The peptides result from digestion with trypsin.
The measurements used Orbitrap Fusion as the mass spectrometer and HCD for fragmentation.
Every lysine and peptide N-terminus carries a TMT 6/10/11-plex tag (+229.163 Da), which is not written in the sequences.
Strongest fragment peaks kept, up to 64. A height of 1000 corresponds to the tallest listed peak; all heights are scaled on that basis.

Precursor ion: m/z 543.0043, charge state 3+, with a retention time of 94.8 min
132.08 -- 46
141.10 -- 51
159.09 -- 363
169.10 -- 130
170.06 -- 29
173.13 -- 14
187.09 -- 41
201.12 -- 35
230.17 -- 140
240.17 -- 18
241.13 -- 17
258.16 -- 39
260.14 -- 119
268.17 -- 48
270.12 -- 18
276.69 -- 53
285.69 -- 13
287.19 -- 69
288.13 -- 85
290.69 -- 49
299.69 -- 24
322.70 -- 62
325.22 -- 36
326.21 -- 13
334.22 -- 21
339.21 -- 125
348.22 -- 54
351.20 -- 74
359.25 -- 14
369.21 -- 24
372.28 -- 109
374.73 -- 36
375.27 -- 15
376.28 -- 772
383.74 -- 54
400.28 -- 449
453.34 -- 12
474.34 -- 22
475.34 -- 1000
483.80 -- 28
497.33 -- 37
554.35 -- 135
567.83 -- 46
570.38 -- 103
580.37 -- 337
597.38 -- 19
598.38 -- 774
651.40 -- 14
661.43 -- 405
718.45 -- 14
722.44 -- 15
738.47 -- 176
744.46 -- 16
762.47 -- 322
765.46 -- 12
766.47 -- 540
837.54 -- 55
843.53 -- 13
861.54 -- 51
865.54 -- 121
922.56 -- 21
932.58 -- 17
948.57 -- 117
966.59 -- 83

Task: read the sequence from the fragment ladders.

The precursor sits at m/z 543.0043 with charge 3+, so the neutral mass is 1625.991 Da.

y-ion ladder, read starting at the C-terminus, from H2O plus a proton (19.018):
y1 376.28: +357.26 = K(+229.16)
y2 475.34: +99.06 = V
y3 661.43: +186.09 = W
y4 762.47: +101.04 = T
y5 861.54: +99.07 = V
y6 932.58: +71.04 = A
From the end of the y ladder to the whole peptide (MH+): 694.42 = residues not identified by this step

The b series goes from the N-terminus, and its starting value is a proton (1.007):
b1 287.19: +286.18 = G with the terminal +229.16
b2 400.28: +113.09 = L/I
b3 497.33: +97.05 = P
b4 598.38: +101.05 = T
b6 766.47: +168.09 = a gap consistent with A + P
b7 865.54: +99.07 = V
b8 966.59: +101.05 = T
What is left from the last b ion to MH+ less water: 642.40 = residues not identified by this step

Given the precursor mass, the b ion at 598.38 and the y ion at 932.58 break bonds that are 97.05 apart: P

Result: GLPTPAVTWVK, 1625.991 Da (calculated). The steps do not tell L from I, so the letters chosen there are not shown by the ladders.

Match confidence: 0.99
Matched peaks: y1 at 376.28 | y2 at 475.34 | y3 at 661.43 | y4 at 762.47 | y5 at 861.54 | y6 at 932.58 | b1 at 287.19 | b2 at 400.28 | b3 at 497.33 | b4 at 598.38 | b6 at 766.47 | b7 at 865.54 | b8 at 966.59 | y1-NH3 at 359.25 | y3-NH3 2+ at 322.70 | y4-H2O at 744.46 | y5-H2O at 843.53 | b4-H2O at 580.37 | b8-H2O at 948.57 | a2 at 372.28 | a4 at 570.38 | a6 at 738.47 | a7 at 837.54 | int. PA-CO at 141.10 | int. PA at 169.10 | int. VT-CO at 173.13 | int. VT at 201.12 | int. TW-CO at 260.14 | int. PAV at 268.17 | int. TW-H2O at 270.12 | int. TW at 288.13 | int. TPAV at 369.21 | immonium W at 159.09 | tag ion at 230.17